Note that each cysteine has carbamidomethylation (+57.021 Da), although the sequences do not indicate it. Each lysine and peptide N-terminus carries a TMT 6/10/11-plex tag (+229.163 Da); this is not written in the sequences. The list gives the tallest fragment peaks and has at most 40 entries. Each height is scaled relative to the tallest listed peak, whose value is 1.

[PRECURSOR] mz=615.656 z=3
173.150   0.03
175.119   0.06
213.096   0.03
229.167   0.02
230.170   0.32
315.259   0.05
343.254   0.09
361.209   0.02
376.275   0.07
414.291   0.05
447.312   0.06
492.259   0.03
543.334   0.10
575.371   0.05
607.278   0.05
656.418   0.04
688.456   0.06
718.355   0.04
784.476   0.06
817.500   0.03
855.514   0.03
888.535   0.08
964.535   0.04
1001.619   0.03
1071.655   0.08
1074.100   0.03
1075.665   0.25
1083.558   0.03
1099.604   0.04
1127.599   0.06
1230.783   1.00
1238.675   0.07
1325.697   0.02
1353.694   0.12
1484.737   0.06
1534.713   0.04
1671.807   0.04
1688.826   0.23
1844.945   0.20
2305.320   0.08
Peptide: MMDKYPEMVSR
Match probability: 90%
Elemental formula: C74[13C]8H135N17[15N]2O22S3
Theoretical neutral mass: 1843.9400 Da
Matched intensity: 29%
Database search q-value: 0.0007
Species: Homo sapiens
Interpreted peaks:
173.150   0.03 "?"
175.119   0.06 "y1"
213.096   0.03 "?"
229.167   0.02 "?"
230.170   0.32 "whole tag"
315.259   0.05 "?"
343.254   0.09 "?"
361.209   0.02 "b1"
376.275   0.07 "?"
414.291   0.05 "?"
447.312   0.06 "?"
492.259   0.03 "?"
543.334   0.10 "?"
575.371   0.05 "?"
607.278   0.05 "b3"
656.418   0.04 "?"
688.456   0.06 "?"
718.355   0.04 "y6"
784.476   0.06 "?"
817.500   0.03 "?"
855.514   0.03 "?"
888.535   0.08 "?"
964.535   0.04 "b4"
1001.619   0.03 "?"
1071.655   0.08 "?"
1074.100   0.03 "?"
1075.665   0.25 "?"
1083.558   0.03 "?"
1099.604   0.04 "a5"
1127.599   0.06 "b5"
1230.783   1.00 "?"
1238.675   0.07 "y8"
1325.697   0.02 "a7"
1353.694   0.12 "b7"
1484.737   0.06 "b8"
1534.713   0.04 "?"
1671.807   0.04 "?"
1688.826   0.23 "?"
1844.945   0.20 "parent"
2305.320   0.08 "?"

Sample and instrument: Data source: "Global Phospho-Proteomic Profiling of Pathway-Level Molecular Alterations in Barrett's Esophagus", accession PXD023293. The sample was sourced from Homo sapiens. Sample details: material: esophageal biopsy; multiplexed: Barrett's esophagus, paired adjacent normal and non-Barrett's control biopsies. Digestion enzyme: trypsin. The data come from Q Exactive HF-X. Peaks come from MaxQuant's processed lists, in which most multiply charged fragments are given as 1+.